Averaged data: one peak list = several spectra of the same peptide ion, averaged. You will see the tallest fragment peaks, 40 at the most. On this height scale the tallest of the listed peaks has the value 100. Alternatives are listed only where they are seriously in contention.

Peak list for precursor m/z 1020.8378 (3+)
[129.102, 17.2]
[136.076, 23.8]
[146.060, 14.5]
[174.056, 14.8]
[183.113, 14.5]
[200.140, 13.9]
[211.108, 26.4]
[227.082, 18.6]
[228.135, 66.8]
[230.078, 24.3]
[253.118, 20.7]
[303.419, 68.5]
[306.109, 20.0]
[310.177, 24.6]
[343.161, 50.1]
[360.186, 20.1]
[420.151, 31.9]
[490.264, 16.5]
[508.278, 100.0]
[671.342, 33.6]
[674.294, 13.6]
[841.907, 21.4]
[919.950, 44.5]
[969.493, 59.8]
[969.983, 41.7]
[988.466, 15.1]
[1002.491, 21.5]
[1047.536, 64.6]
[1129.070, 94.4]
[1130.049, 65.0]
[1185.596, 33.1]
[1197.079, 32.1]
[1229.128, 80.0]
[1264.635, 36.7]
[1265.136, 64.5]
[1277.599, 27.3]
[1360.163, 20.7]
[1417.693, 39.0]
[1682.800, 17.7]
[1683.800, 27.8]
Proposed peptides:
* INDW[Trp->Kynurenin]ASIYGVVGVGYGKFQTTEYPTYK [99%]
PTMs: oxidation to kynurenine on W4
Formula: C143H206N32O43
Matched intensity: 79%
Cleavages seen: 15 of 26
Protein match: Outer membrane protein X (ompX, P0A917)
Protein's organism: Escherichia coli
Order not shown by the fragments: I1-N2, G9-V10, G12-V13, G14-K17, F18-Q19, T20-E22, P24-T25, Y26-K27
Fragment matches:
m/z 129.102: y1-H2O
m/z 136.076: imm Y
m/z 200.140: a2
m/z 211.108: b2-NH3
m/z 228.135: b2
m/z 230.078: int(ND)
m/z 306.109: int(DW[Trp->Kynurenin])
m/z 310.177: y2
m/z 343.161: b3
m/z 420.151: int(NDW[Trp->Kynurenin])
m/z 490.264: y4-H2O
m/z 508.278: y4
m/z 671.342: y5
m/z 674.294: b6-NH3
m/z 841.907: y14++
m/z 919.950: y16++
m/z 969.493: y17++
m/z 969.983: y17++ 13C
m/z 1002.491: y8
m/z 1047.536: y19++
m/z 1129.070: y20++
m/z 1185.596: y21++
m/z 1229.128: y22++
m/z 1264.635: y23++
m/z 1265.136: y23++ 13C
m/z 1277.599: y10
m/z 1417.693: b14-H2O
m/z 1682.800: y14
m/z 1683.800: y14 13C

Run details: Sample source (organism): Escherichia coli. Fragmented by HCD.